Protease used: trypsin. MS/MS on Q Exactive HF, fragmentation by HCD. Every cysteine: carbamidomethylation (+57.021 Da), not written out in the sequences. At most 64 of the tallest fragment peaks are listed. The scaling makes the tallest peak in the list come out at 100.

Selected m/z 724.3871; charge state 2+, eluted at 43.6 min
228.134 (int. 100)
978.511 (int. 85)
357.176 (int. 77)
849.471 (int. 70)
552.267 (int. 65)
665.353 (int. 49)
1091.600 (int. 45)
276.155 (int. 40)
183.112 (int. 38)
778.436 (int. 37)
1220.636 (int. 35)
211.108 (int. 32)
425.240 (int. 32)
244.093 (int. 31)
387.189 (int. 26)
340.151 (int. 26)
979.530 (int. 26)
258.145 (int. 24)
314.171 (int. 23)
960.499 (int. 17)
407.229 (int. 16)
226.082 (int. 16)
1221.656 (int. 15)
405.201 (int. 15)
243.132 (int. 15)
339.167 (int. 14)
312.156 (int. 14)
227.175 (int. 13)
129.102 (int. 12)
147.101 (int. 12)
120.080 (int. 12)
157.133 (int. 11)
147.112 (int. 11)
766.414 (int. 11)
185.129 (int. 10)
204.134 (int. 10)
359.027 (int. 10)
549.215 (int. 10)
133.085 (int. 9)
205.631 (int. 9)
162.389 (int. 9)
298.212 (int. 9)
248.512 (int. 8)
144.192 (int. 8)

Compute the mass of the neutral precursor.
1446.760 Da, where the mass equals 2 times (m/z − 1.00728).

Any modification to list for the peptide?
Modifications to report: none.

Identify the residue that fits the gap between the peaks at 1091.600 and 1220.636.
It works out to 129.036, which fits glutamate (E) (residue mass 129.043).

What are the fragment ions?
mz,ion
147.112,y(1) +K
276.155,y(2) +E
405.201,y(3) +E
552.267,y(4) +F
665.353,y(5) +L
778.436,y(6) +L
849.471,y(7) +A
425.240,y(7)^2
978.511,y(8) +E
1091.600,y(9) +L
1220.636,y(10) +E
228.134,b(2) +LN
357.176,b(3) +E
129.102,y(1)-18
258.145,y(2)-18
387.189,y(3)-18
960.499,y(8)-18
211.108,b(2)-17
339.167,b(3)-18
340.151,b(3)-17
157.133,AL-28 internal
185.129,AL internal
226.082,NE-18 internal
227.175,LL internal
243.132,EL internal
244.093,NE internal
298.212,ALL internal
314.171,LEA internal
120.080,immonium F

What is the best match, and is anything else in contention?
LNELEALLFEEK (prob. 0.99)

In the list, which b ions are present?
b2 and b3.

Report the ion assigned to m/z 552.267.
That peak, m/z 552.267, is y(4): the last 4 residues (FEEK), charge 1+.